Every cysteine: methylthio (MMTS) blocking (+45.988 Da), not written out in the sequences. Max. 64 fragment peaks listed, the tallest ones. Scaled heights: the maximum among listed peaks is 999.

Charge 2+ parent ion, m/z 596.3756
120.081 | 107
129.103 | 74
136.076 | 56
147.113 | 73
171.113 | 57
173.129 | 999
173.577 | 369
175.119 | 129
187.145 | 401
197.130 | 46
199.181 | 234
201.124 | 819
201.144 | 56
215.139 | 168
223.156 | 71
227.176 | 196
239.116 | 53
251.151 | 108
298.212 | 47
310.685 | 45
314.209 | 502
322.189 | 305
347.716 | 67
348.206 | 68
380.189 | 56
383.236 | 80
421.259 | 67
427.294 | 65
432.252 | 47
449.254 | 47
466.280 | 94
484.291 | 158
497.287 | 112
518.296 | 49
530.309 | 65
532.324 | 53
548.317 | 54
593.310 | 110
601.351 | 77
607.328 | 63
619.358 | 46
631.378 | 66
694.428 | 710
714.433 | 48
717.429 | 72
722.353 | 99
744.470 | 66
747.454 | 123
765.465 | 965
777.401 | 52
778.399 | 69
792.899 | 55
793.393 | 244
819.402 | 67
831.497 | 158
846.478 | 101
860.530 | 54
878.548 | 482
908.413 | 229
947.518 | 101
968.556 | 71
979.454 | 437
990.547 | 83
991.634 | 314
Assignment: SILIAPIHTVK
Certainty: 0.99
Could also be: none found
Modifications: none | Precursor mass error: -1.7 ppm | Backbone bonds with an ion: 6 of 10 | Source protein: Lipase (Lipo1, F6WYC8) | Position in protein: 193-203 | Protein's organism: Mus musculus | Observed mass: 1190.737 Da | Order taken from the database: S1-I2, P6-I7, H8-V10
Marked peaks: {"y_1": 147.113, "y_4": 484.291, "y_6": 694.428, "y_6^2": 347.716, "y_7": 765.465, "y_7^2": 383.236, "y_8": 878.548, "y_9": 991.634, "b_2": 201.124, "b_3": 314.209, "b_4": 427.294, "y_1-H2O": 129.103, "y_4-H2O": 466.280, "y_7-H2O": 747.454, "y_8-H2O": 860.530, "a_2": 173.129, "internal-IL-CO": 199.181, "internal-IH-CO": 223.156, "internal-IL": 227.176, "internal-HT": 239.116, "internal-IH": 251.151, "internal-LIA": 298.212, "internal-PIH": 348.206, "internal-PIHT": 449.254}

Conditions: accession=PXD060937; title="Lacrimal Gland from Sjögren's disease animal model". The biological source of the sample is Mus musculus. The sample: material: lacrimal gland; strain: NOR/LtJ (NOD-derived); health: Sjögren's disease model (dry eye); time: 38 weeks of age; extract: urea lysate, S-Trap tryptic digest. The protease here was trypsin. Spectra were recorded on Orbitrap Fusion ETD using HCD fragmentation.